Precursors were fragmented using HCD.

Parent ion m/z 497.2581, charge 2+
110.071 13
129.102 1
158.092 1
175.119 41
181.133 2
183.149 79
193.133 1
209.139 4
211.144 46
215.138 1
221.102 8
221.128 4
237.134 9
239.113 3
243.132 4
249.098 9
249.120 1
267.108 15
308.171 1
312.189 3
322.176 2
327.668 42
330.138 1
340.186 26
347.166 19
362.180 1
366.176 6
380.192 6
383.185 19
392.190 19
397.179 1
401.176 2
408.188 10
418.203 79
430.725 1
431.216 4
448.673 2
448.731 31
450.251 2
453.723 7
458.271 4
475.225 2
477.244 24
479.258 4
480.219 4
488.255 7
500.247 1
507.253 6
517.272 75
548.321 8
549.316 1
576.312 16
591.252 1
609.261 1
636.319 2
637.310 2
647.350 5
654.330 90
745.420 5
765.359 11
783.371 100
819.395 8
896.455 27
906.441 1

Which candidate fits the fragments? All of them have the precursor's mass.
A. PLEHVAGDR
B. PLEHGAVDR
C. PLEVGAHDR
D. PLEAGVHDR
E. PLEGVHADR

The answer is A. For the b and y ions, the match counts are 16 for A, 12 for B, 10 for C, 10 for D and 10 for E.

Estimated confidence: 0.99
Fragment annotation: 110.071 is imm(H); 158.092 is y1-NH3; 175.119 is y1; 183.149 is a2; 193.133 is b2-H2O; 209.139 is int. HV-CO; 211.144 is b2; 215.138 is int. LE-CO; 237.134 is int. HV; 239.113 is int. EH-CO; 243.132 is int. LE; 249.098 is int. EH-H2O; 267.108 is int. EH; 308.171 is int. HVA; 312.189 is a3; 322.176 is b3-H2O; 327.668 is y6 2+; 330.138 is y3-NH3; 340.186 is b3; 347.166 is y3; 362.180 is int. LEH-H2O; 366.176 is int. EHV; 380.192 is int. LEH; 383.185 is y7-H2O 2+; 392.190 is y7 2+; 401.176 is y4-NH3; 418.203 is y4; 448.731 is y8 2+; 477.244 is b4; 479.258 is int. LEHV; 488.255 is precursor-H2O 2+; 500.247 is y5-NH3; 517.272 is y5; 548.321 is a5; 576.312 is b5; 636.319 is y6-H2O; 647.350 is b6; 654.330 is y6; 765.359 is y7-H2O; 783.371 is y7; 819.395 is b8; 896.455 is y8